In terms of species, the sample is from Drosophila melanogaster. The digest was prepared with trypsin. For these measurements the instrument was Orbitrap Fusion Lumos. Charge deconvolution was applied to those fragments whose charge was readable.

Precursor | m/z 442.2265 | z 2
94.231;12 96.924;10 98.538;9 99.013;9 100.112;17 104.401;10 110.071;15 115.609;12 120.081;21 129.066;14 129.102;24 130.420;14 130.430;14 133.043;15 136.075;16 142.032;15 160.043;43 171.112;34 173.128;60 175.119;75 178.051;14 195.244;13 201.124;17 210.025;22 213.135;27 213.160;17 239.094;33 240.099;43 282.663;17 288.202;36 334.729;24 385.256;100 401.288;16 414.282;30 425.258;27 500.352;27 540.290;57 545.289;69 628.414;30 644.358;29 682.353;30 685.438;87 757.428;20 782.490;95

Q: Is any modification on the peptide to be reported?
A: Yes. To report: cyclisation to pyroglutamate on the N-terminus and carbamidomethylation on C4.

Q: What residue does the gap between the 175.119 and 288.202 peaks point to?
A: That is a gap of 113.083, so it matches leucine or isoleucine (L/I) (residue mass 113.084).

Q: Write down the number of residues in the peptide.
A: It contains 7 residues.

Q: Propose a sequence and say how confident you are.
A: [Gln->pyro-Glu]-QQVC[Carbamidomethyl]PIR
Match probability: 98%

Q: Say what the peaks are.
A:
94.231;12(unassigned) 96.924;10(unassigned) 98.538;9(unassigned) 99.013;9(unassigned) 100.112;17(unassigned) 104.401;10(unassigned) 110.071;15(unassigned) 115.609;12(unassigned) 120.081;21(unassigned) 129.066;14(unassigned) 129.102;24(unassigned) 130.420;14(unassigned) 130.430;14(unassigned) 133.043;15(Imm-C(cam)) 136.075;16(unassigned) 142.032;15(unassigned) 160.043;43(unassigned) 171.112;34(unassigned) 173.128;60(unassigned) 175.119;75(y1) 178.051;14(unassigned) 195.244;13(unassigned) 201.124;17(unassigned) 210.025;22(unassigned) 213.135;27(unassigned) 213.160;17(unassigned) 239.094;33(unassigned) 240.099;43(b2) 282.663;17(unassigned) 288.202;36(y2) 334.729;24(unassigned) 385.256;100(y3) 401.288;16(unassigned) 414.282;30(unassigned) 425.258;27(unassigned) 500.352;27(unassigned) 540.290;57(unassigned) 545.289;69(y4) 628.414;30(unassigned) 644.358;29(y5) 682.353;30(unassigned) 685.438;87(unassigned) 757.428;20(unassigned) 782.490;95(unassigned)

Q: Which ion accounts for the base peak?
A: m/z 385.256 is due to y3, that is, the last 3 residues (PIR), charge 1+.

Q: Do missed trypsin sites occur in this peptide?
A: Missed cleavages: none.

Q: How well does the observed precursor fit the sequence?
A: Theory gives m/z 442.2264; the error is then +0.3 ppm.